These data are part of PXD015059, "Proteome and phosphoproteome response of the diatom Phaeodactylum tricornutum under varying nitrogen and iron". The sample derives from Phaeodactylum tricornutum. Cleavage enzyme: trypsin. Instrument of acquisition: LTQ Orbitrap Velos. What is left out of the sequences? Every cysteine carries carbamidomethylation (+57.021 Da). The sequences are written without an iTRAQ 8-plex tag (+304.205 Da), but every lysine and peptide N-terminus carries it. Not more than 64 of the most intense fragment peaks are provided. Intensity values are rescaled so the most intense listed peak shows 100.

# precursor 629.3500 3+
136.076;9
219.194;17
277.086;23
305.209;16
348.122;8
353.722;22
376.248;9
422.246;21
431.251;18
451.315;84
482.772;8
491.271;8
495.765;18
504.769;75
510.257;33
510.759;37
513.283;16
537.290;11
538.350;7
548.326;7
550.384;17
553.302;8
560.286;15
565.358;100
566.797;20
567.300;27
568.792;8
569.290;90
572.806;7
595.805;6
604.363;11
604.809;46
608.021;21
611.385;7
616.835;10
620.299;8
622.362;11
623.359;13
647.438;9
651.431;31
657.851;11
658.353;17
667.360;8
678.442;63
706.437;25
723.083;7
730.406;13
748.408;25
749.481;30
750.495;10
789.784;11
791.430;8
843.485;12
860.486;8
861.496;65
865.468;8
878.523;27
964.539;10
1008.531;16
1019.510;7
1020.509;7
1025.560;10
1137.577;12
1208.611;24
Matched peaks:
451.315  y1
565.358  y2
678.442  y3
749.481  y4
878.523  y5
1025.560  y6
513.283  y6^2
376.248  b1
491.271  b2
604.363  b3
748.408  b5
861.496  b6
1008.531  b7
1137.577  b8
1208.611  b9
548.326  y2-17
431.251  y5-17^2
504.769  y6-17^2
730.406  b5-18
843.485  b6-18
608.021  p-64^3
623.359  p-18^3
277.086  internal-M(ox)E
348.122  internal-M(ox)EA
305.209  tag ion
Match: ADLGSLM(ox)EALNK (prob. 0.99)
Calculated mass: 1885.0440 Da; Explained intensity: 52%; Cleavages seen: 10 of 11; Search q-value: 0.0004; Order not fixed by the main ion series: G4-S5